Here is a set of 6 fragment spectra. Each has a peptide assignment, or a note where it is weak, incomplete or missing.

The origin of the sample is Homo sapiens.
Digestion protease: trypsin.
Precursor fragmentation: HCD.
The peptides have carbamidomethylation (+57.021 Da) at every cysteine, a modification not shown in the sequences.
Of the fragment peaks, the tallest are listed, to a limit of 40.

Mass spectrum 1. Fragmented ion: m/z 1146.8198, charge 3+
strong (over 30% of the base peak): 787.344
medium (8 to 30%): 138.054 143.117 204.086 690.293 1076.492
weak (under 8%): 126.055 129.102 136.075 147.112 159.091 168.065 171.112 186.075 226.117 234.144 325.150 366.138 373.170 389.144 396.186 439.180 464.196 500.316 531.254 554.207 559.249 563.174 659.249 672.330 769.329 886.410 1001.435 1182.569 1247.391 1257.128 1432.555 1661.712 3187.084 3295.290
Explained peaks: {"y1": 147.11, "y2": 234.14, "y4": 464.20, "y6": 690.29, "y7": 787.34, "y8": 886.41, "y9": 1001.44, "b2": 171.11, "b4": 373.17, "b5": 559.25, "b6": 672.33, "b15": 1661.71, "y1-H2O": 129.10, "y7-H2O": 769.33, "a2": 143.12, "a5": 531.25, "internal SDW": 389.14, "internal PPED": 439.18, "internal PPEDD": 554.21, "imm. W": 159.09}
Top hit: AVSDWIDEQEKGSSEQAESDNMDVPPEDDSK selected as M+1
Conf.: fairly confident
Theoretical neutral mass: 3436.4372 Da; Observed mass: 3437.438 Da (M+1 peak)

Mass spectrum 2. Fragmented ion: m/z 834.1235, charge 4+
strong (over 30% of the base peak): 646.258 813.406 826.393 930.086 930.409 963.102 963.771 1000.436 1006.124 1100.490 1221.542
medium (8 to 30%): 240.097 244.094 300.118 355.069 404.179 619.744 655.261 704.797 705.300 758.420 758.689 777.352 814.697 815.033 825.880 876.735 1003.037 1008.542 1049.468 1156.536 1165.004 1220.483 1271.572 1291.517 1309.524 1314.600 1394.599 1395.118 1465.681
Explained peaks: {"y16^2+": 1000.44, "y18^2+": 1100.49, "y19^2+": 1165.00, "y20^2+": 1221.54, "y20^3+": 814.70, "y22^2+": 1314.60, "y22^3+": 876.74, "y23^2+": 1394.60, "y23^3+": 930.09, "y24^3+": 963.10, "b6": 705.30, "b3-H2O": 300.12, "internal GAD": 244.09, "y20^3+ iso1": 815.03}
Top hit: TSEQVCSVLESLEQEYKREEDWCGGADK selected as M+1
Conf.: fairly confident
Theoretical neutral mass: 3331.4609 Da; Observed mass: 3332.465 Da (M+1 peak)

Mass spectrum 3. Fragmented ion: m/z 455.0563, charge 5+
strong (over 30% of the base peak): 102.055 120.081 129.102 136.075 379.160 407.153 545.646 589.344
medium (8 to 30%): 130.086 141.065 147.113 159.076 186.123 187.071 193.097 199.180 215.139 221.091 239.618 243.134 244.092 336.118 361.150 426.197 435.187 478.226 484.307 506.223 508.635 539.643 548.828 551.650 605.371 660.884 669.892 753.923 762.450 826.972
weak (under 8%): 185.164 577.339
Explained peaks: {"y1": 147.11, "y7^2+": 484.31, "y8^2+": 548.83, "y9^2+": 605.37, "y10^2+": 669.89, "y12^2+": 762.45, "y12^3+": 508.64, "y13^2+": 826.97, "y13^3+": 551.65, "y14^3+": 589.34, "b2": 187.07, "b3": 244.09, "b4": 407.15, "b5": 506.22, "y1-H2O": 129.10, "y1-NH3": 130.09, "y10-H2O^2+": 660.88, "a2": 159.08, "a4": 379.16, "a5": 478.23, "internal GK": 186.12, "internal GY-CO": 193.10, "internal LE-CO": 215.14, "internal GY": 221.09, "internal LE": 243.13, "internal DGY": 336.12, "internal DGYV": 435.19, "imm. E": 102.06, "imm. F": 120.08, "imm. Y": 136.08}
Top hit: ADGYVLEGKELEFYLRKIK
Conf.: confident
Theoretical neutral mass: 2270.2311 Da; Error: +6.2 ppm; Observed mass: 2270.245 Da

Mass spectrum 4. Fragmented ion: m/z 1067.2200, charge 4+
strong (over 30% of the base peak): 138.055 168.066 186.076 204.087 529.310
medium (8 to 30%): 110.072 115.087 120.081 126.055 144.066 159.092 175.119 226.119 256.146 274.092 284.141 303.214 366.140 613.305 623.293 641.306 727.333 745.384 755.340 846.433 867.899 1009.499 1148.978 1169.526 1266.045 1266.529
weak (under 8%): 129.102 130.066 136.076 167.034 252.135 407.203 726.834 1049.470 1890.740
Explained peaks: {"y1": 175.12, "y2": 303.21, "y4": 529.31, "y6": 745.38, "y7": 846.43, "y8": 1009.50, "y9": 1169.53, "y11^2+": 726.83, "y12^2+": 755.34, "y14^2+": 867.90, "b6": 641.31, "b6-H2O": 623.29, "internal PQ": 226.12, "internal PW-CO": 256.15, "internal PW": 284.14, "internal PATH": 407.20, "imm. H": 110.07, "imm. F": 120.08, "imm. Y": 136.08, "imm. W": 159.09, "y11^2+ iso1": 727.33}
Top hit: FSPATHPSEGLEENYCRNPDNDPQGPWCYTTDPEKR selected as M+1
Conf.: leaning
Competing matches: FSPATHPSEGLEENYCRN(deam)PDNDPQGPWCYTTDPEKR - doubtful; FSPATHPSEGLEENYCRNPDN(deam)DPQGPWCYTTDPEKR - doubtful; FSPATHPSEGLEEN(deam)YCRNPDNDPQGPWCYTTDPEKR - doubtful
Observed mass: 4264.851 Da (M+1 peak)

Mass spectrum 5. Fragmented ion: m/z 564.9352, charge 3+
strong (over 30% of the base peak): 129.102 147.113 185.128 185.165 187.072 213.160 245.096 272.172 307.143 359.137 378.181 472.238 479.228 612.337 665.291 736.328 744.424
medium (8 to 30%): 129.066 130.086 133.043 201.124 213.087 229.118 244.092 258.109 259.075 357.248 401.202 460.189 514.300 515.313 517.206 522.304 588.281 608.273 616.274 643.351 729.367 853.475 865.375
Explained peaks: {"y1": 147.11, "y2": 307.14, "y3": 378.18, "y4": 479.23, "y5": 608.27, "y6": 665.29, "y7": 736.33, "y8": 865.38, "b2": 213.16, "b7": 729.37, "y1-H2O": 129.10, "y1-NH3": 130.09, "a2": 185.17, "internal AG": 129.07, "internal GE": 187.07, "internal VE-CO": 201.12, "internal VE": 229.12, "internal PM(ox)": 245.10, "internal EAG": 258.11, "internal PM(ox)N": 359.14, "internal PM(ox)NT": 460.19, "internal PM(ox)NTG": 517.21, "internal PM(ox)NTGV": 616.27, "imm. C(cam)": 133.04}
Top hit: VLPM(ox)NTGVEAGETACK
Conf.: confident
Theoretical neutral mass: 1691.7859 Da; Error: -1.2 ppm; Observed mass: 1691.784 Da

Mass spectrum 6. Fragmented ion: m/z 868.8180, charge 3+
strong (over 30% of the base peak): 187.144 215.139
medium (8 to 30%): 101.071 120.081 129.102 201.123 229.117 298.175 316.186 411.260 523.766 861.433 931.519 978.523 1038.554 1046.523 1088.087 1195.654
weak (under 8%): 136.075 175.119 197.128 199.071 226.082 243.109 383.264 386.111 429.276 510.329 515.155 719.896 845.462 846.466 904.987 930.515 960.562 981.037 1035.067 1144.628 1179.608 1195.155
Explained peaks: {"y16^2+": 845.46, "y18^2+": 930.52, "y19^2+": 981.04, "y20^2+": 1038.55, "y21^2+": 1088.09, "y22^2+": 1144.63, "y23^2+": 1195.16, "b2": 215.14, "b3": 316.19, "y1-H2O": 129.10, "b2-H2O": 197.13, "b3-H2O": 298.18, "b4-H2O": 411.26, "b5-H2O": 510.33, "a2": 187.14, "internal DL-CO": 201.12, "internal DL": 229.12, "y23^2+ iso1": 1195.65}
Top hit: TLTIVDTGIGMTKADLINNLGTITK selected as M+1
Conf.: fairly confident
Theoretical neutral mass: 2602.4252 Da; Observed mass: 2603.432 Da (M+1 peak)